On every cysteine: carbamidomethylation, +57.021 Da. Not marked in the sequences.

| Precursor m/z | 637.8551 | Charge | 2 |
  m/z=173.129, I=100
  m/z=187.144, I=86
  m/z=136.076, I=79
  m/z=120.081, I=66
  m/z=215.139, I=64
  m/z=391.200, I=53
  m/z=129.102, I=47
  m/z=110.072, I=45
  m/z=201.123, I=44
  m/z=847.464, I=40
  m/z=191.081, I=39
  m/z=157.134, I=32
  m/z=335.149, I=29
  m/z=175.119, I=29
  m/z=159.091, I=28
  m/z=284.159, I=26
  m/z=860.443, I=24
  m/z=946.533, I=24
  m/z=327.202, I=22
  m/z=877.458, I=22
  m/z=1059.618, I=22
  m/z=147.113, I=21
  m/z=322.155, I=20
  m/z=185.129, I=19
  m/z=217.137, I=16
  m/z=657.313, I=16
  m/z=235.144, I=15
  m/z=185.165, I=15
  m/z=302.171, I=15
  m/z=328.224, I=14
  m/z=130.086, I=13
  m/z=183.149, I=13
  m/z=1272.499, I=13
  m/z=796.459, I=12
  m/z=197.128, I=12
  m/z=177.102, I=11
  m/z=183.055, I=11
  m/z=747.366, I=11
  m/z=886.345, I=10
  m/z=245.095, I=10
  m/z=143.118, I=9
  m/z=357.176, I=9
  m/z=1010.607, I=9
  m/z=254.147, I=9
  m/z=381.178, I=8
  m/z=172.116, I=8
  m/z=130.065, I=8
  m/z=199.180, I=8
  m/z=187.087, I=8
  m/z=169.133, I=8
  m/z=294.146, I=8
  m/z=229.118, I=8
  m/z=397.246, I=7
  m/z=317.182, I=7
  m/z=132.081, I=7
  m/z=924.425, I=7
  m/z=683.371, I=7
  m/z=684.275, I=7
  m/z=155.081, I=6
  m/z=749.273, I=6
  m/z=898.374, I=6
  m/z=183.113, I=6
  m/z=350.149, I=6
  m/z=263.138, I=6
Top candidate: TVTLIENLPM[Oxidation]K (secure, 99%)
Mods: oxidation on M10; Error: +0.4 ppm; Explained intensity: 32%; Precursor neutral mass: 1273.696 Da; Order taken from the database: T1-V2, E6-L8
Fragment assignments: 147.113 is y1; 294.146 is y2; 391.200 is y3; 747.366 is y6; 860.443 is y7; 201.123 is b2; 302.171 is b3; 129.102 is y1-H2O; 130.086 is y1-NH3; 327.202 is y3-CH4SO; 683.371 is y6-CH4SO; 796.459 is y7-CH4SO; 183.113 is b2-H2O; 284.159 is b3-H2O; 397.246 is b4-H2O; 173.129 is a2; 328.224 is int TLI; 357.176 is int IEN

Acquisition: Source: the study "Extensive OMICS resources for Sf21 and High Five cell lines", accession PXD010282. Species listed for the study: Spodoptera frugiperda and Trichoplusia ni. Conditions of this sample: strain: Sf21; material: cells; extract: tryptic peptides, high pH reversed-phase prefractionated; method: MaxQuant Andromeda peak list, HCD FTMS. The protease here was trypsin. Where isotope peaks gave a fragment's charge, it was converted to its singly charged m/z.